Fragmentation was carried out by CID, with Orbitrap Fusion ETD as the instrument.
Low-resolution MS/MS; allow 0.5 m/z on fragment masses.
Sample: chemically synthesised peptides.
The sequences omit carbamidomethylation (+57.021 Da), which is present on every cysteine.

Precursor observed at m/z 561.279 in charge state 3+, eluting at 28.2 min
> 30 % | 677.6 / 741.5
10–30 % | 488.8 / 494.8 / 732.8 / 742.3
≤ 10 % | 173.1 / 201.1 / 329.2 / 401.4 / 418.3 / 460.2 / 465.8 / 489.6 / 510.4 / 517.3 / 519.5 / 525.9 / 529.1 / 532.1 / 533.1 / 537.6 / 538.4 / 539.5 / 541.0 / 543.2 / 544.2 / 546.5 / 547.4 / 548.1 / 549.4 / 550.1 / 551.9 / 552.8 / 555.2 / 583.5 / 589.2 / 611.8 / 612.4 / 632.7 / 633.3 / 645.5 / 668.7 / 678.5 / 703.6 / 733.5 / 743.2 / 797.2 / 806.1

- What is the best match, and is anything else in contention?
  AEQMEYERQVASLK
P(correct): 99%

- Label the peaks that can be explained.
  173.1: a2
201.1: b2
329.2: b3
418.3: y4
465.8: y8²⁺
488.8: y12-H2O³⁺
494.8: y12³⁺
547.4: y9²⁺
611.8: y10²⁺
677.6: y11²⁺
732.8: y12-H2O²⁺ or y12-NH3²⁺
741.5: y12²⁺

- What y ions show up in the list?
  y4, y8, y9, y10, y11 and y12.

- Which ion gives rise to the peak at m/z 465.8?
  m/z 465.8 represents y8²⁺, namely the last 8 residues (ERQVASLK), charge 2+.